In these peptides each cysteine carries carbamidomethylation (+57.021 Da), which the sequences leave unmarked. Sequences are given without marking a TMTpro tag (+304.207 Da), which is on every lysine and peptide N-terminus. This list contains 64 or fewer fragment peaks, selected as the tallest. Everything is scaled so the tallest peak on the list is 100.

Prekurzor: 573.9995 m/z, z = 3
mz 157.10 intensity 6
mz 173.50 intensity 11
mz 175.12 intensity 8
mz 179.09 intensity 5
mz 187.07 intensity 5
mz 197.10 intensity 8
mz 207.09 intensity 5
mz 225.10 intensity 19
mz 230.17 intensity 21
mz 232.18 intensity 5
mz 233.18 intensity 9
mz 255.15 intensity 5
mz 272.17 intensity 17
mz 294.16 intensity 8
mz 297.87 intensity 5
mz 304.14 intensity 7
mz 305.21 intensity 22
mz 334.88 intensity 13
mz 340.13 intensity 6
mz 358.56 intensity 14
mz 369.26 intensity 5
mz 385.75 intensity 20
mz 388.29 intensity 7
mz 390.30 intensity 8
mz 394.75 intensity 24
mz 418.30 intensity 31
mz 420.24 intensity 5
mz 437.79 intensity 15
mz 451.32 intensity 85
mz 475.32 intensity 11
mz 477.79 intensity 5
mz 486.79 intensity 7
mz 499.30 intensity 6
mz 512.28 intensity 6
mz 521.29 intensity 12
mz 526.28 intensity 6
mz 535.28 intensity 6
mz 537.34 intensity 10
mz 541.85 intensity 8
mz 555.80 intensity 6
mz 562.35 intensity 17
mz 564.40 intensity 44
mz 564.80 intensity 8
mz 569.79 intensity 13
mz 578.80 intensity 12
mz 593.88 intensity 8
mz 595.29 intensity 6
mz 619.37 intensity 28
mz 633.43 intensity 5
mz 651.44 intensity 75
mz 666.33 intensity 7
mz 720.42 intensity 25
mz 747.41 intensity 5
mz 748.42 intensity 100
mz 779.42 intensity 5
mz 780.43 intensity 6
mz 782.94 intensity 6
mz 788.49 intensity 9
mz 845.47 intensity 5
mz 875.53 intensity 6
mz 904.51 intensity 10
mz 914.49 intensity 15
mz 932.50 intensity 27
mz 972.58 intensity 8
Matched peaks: 451.32 [y1+], 564.40 [y2+], 651.44 [y3+], 788.49 [y4+], 394.75 [y4++], 875.53 [y5+], 972.58 [y6+], 486.79 [y6++], 418.30 [b1+], 475.32 [b2+], 562.35 [b3+], 619.37 [b4+], 748.42 [b5+], 845.47 [b6+], 932.50 [b7+], 535.28 [b8++], 578.80 [b9++], 633.43 [y3-H2O+], 385.75 [y4-H2O++], 477.79 [y6-H2O++], 914.49 [b7-H2O+], 526.28 [b8-H2O++], 569.79 [b9-H2O++], 390.30 [a1+], 720.42 [a5+], 904.51 [a7+], 187.07 [internal GE], 197.10 [internal SH-CO], 207.09 [internal SH-H2O], 225.10 [internal SH], 305.21 [cleaved tag]
What it could be:
1) LGSGEPSHSIK	99%
Calculated mass: 1718.9812 Da
Error: -2.6 ppm
Matched intensity: 71%
Bond coverage: 10 of 10
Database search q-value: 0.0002
Source protein: Arginyl-tRNA--protein transferase 1 (Ate1, A0A8I6AL43)
Protein positions: 180-190
Taxon: Rattus norvegicus
Observed mass: 1718.977 Da
Stretches of unproven order: none

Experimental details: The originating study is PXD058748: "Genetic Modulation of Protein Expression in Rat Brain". The sample originates from Rattus norvegicus. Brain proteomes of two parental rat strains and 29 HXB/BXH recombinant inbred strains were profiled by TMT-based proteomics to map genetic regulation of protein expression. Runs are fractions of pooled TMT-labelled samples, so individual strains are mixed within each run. Digestion of the proteins employed trypsin. Precursors were fragmented using HCD; instrument: Orbitrap Fusion.